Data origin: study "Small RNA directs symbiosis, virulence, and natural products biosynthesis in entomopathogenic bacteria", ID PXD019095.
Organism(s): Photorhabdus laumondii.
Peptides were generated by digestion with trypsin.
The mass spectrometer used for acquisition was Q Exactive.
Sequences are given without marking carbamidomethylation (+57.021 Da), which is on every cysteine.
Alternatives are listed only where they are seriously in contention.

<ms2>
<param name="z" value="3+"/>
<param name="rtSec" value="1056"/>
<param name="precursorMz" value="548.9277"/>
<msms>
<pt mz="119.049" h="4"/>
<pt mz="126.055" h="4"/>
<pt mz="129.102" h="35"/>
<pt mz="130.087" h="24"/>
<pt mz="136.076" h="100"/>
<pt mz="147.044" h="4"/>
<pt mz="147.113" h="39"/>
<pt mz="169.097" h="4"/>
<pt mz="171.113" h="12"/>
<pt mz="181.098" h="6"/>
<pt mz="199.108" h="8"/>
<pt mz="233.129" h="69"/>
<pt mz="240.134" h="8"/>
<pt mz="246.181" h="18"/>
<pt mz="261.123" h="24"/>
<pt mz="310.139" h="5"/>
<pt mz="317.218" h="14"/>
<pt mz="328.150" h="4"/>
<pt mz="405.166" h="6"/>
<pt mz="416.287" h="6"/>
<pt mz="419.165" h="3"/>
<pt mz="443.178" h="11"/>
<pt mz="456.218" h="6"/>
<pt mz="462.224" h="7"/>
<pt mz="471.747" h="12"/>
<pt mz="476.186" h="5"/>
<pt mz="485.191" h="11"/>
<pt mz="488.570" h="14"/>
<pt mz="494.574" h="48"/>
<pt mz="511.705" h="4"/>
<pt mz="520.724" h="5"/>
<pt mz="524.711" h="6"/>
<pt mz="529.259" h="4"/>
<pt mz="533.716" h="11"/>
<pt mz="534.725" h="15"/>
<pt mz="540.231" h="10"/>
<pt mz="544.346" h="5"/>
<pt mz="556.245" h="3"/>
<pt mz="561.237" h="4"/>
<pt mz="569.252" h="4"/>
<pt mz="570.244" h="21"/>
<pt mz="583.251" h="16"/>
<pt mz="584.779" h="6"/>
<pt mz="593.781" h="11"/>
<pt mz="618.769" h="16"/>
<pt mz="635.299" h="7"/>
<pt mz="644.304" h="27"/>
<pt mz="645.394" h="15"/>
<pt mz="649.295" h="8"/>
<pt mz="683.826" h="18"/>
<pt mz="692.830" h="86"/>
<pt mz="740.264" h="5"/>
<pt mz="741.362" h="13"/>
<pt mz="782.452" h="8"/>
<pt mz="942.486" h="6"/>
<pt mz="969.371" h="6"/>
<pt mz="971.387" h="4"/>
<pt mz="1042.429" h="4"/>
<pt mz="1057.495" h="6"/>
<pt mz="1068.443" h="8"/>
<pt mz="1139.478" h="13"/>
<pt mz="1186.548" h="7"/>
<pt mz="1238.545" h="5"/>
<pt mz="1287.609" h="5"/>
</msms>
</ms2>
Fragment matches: 129.10 = y1-H2O, 130.09 = y1-NH3, 136.08 = immonium Y, 147.11 = y1, 171.11 = int. VA, 181.10 = int. PT-H2O, 199.11 = int. PT, 233.13 = a2, 246.18 = y2, 261.12 = b2, 310.14 = int. PTE-H2O, 317.22 = y3, 328.15 = int. PTE, 416.29 = y4, 443.18 = int. PTED, 462.22 = y12^3+, 471.75 = y8^2+, 494.57 = y13^3+, 529.26 = y9^2+, 540.23 = int. PPTED, 544.35 = y5, 584.78 = y10-H2O^2+, 593.78 = y10^2+, 635.30 = y11-H2O^2+, 644.30 = y11^2+, 645.39 = y6, 683.83 = y12-H2O^2+, 692.83 = y12^2+, 740.26 = int. PTEDCH, 741.36 = y13^2+, 782.45 = y7, 942.49 = y8, 1186.55 = y10, 1287.61 = y11
Sequences that fit: {"YPPTEDCHTQVAVK": "high"}
Chemical formula: C71H109N19O24S; Calculated monoisotopic mass: 1643.7614 Da; Precursor error: -0.1 ppm; Explained intensity: 75%; Cleavages seen: 13 of 13; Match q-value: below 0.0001; Species: Photorhabdus laumondii; Precursor neutral mass: 1643.761 Da; Order not fixed by the main ion series: none